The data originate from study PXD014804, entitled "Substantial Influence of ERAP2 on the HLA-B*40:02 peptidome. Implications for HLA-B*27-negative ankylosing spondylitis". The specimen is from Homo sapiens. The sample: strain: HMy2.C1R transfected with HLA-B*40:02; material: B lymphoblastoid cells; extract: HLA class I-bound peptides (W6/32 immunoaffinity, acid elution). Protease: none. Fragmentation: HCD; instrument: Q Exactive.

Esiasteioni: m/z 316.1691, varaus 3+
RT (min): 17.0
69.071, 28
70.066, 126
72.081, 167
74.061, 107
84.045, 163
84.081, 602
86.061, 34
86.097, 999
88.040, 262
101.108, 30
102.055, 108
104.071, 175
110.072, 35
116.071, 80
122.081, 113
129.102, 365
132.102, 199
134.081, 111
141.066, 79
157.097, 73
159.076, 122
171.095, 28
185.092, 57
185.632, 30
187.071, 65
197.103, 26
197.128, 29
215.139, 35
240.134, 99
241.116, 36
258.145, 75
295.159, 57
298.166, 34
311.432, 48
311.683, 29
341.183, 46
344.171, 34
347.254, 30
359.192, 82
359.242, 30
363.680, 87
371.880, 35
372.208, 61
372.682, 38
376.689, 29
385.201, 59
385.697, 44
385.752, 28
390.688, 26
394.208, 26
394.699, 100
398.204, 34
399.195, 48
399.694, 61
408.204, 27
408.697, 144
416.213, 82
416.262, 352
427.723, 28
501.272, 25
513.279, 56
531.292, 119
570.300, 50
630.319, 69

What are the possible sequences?
KETGDGRAL (prob. 99%)

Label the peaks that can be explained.
ion	m/z
T immonium	74.061
E-H2O immonium	84.045
K-NH3 immonium	84.081
L/I immonium	86.097
D immonium	88.040
a1	101.108
E immonium	102.055
y1	132.102
b3-H2O++	171.095
b2-H2O	240.134
b2-NH3	241.116
b2	258.145
b3-H2O	341.183
b3	359.192
y3	359.242
b7-H2O++	363.680
b7++	372.682
b4-H2O	398.204
b8-NH3++	399.694
b8++	408.204
b4	416.213
y4	416.262
y5-H2O	513.279
y5	531.292
y6-H2O	570.300

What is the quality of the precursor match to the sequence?
Calculated m/z: 316.1699; error: -2.6 ppm.

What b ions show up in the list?
b2, b3, b4, b7 and b8.